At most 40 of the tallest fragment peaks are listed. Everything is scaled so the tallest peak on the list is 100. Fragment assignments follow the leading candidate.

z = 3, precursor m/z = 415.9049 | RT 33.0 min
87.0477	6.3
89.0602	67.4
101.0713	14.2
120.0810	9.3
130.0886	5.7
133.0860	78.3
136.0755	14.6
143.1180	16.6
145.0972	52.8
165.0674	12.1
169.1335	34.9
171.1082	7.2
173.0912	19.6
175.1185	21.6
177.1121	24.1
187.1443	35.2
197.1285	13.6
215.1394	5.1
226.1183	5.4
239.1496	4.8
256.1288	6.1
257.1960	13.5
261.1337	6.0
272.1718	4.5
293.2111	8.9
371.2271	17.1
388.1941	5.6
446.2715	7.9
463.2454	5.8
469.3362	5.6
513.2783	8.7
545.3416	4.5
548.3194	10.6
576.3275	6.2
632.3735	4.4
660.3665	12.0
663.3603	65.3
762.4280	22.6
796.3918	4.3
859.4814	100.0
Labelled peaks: 175.1185 [y1 +R] | 463.2454 [y3 +C(cam)K] | 576.3275 [y4 +L] | 663.3603 [y5 +S] | 762.4280 [y6 +V] | 859.4814 [y7 +P] | 173.0912 [b2 +TA] | 256.1288 [b3-H2O] | 145.0972 [a2]
Top hit: TATIPVSLC(cam)KR
Confidence in the match: very strong, 99%
Other possibilities: none
Calculated mass: 1244.6911 Da; Precursor error: +1.4 ppm; Intensity explained: 39%; Backbone bonds with an ion: 7 of 10; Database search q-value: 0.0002; Neutral mass: 1244.693 Da

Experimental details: Sample details: organism: Physcomitrella patens. Proteolysis: trypsin. These spectra were measured on Q Exactive.